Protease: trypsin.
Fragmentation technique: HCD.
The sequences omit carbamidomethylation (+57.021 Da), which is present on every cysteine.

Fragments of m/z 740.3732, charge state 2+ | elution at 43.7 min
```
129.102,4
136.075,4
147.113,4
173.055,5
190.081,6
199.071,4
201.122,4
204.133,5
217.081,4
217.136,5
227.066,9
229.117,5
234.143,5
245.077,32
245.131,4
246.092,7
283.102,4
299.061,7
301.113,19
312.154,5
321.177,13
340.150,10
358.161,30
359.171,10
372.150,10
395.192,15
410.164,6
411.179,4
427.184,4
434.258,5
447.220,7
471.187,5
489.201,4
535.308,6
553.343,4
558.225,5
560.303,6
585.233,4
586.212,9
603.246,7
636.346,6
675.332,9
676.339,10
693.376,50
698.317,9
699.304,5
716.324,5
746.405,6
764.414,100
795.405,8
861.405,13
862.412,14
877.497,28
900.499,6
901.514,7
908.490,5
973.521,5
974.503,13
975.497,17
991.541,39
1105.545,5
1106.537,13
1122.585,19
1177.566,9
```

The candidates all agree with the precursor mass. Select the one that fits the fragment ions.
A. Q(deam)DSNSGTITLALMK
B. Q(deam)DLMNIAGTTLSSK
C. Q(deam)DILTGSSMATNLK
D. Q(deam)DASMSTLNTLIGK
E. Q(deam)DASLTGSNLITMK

Chosen: B (Q(deam)DLMNIAGTTLSSK).

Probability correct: 99%
Assignments:
mz,ion
147.113,y1
234.143,y2
321.177,y3
434.258,y4
535.308,y5
693.376,y7
764.414,y8
877.497,y9
991.541,y10
1122.585,y11
245.077,b2
358.161,b3
489.201,b4
603.246,b5
716.324,b6
129.102,y1-18
746.405,y8-18
973.521,y10-18
1105.545,y11-17
227.066,b2-18
340.150,b3-18
471.187,b4-18
585.233,b5-18
586.212,b5-17
698.317,b6-18
699.304,b6-17
217.081,a2
201.122,int LS
217.136,int LM-28
229.117,int DL
245.131,int LM
246.092,int MN
359.171,int LMN